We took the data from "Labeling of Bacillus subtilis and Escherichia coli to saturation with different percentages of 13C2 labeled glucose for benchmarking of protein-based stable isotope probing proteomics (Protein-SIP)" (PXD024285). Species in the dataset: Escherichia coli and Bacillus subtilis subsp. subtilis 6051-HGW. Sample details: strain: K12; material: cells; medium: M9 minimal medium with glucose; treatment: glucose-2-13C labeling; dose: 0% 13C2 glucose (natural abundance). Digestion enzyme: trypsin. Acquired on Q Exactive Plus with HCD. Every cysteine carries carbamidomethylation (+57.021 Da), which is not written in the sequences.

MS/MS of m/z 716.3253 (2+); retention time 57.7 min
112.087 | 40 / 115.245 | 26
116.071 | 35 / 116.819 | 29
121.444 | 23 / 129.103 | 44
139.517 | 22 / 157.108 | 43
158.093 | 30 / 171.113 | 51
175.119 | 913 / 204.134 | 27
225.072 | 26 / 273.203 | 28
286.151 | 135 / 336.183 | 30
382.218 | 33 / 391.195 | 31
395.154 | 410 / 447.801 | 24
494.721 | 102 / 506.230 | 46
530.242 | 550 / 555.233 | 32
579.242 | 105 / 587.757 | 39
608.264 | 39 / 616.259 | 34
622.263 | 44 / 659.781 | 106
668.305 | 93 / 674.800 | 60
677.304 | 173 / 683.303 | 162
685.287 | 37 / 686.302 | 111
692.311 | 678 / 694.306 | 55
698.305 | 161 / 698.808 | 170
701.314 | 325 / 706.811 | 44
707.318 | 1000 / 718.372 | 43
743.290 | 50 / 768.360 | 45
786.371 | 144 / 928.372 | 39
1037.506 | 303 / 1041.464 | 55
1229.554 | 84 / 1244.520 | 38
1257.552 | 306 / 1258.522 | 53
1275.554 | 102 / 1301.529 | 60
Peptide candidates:
1. IGSDAYNQGLSER and a sodium ion in place of a proton (+21.982 Da), position not fixed by the fragments (0.90)
Taxon: Escherichia coli
Peak identities:
175.119  y1+
391.195  y3+
1037.506  y9+
587.757  y10++
659.781  y12++
171.113  b2+
395.154  b4+
743.290  b7+
928.372  b9+
1041.464  b10+
1257.552  b12+
157.108  y1-H2O+
158.093  y1-NH3+
286.151  y2-H2O+
336.183  y6-H2O++
786.371  y7-NH3+
579.242  y10-NH3++
1244.520  y11-NH3+
622.263  y11-H2O++
1301.529  y12-NH3+
707.318  prec-H2O++
112.087  imm. R-NH3